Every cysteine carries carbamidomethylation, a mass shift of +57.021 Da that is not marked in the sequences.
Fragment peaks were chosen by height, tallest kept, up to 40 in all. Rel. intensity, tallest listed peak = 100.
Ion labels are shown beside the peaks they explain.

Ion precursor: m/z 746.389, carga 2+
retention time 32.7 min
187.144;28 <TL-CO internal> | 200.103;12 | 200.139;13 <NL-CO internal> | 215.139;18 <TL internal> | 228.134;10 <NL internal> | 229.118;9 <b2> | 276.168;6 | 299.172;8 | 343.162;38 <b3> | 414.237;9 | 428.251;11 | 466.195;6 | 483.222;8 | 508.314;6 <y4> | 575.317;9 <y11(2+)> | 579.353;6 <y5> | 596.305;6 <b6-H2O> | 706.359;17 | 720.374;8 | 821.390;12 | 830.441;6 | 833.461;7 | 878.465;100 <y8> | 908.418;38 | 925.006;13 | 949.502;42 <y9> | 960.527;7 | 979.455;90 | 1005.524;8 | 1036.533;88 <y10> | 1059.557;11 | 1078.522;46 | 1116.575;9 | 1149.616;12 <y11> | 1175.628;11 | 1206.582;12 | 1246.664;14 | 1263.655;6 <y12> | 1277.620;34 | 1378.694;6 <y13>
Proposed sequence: IDNLSAPSDATLFK
Confidence: very high, 99%
Chemical formula: C66H106N16O23 | Bonds covered: 8 of 13 | Protein: Heme-binding protein A (hbpA, A0A0D8FTQ9) | Position in protein: 253-266 | Organism: Ferrimicrobium acidiphilum | Measured neutral mass: 1490.763 Da

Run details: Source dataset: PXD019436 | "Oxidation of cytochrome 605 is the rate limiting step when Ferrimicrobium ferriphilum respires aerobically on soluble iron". The sample was prepared from Ferrimicrobium acidiphilum DSM 19497. Sample details: strain: DSM 19497; material: cells. The proteins underwent trypsin digestion. Setup: Orbitrap Fusion, HCD.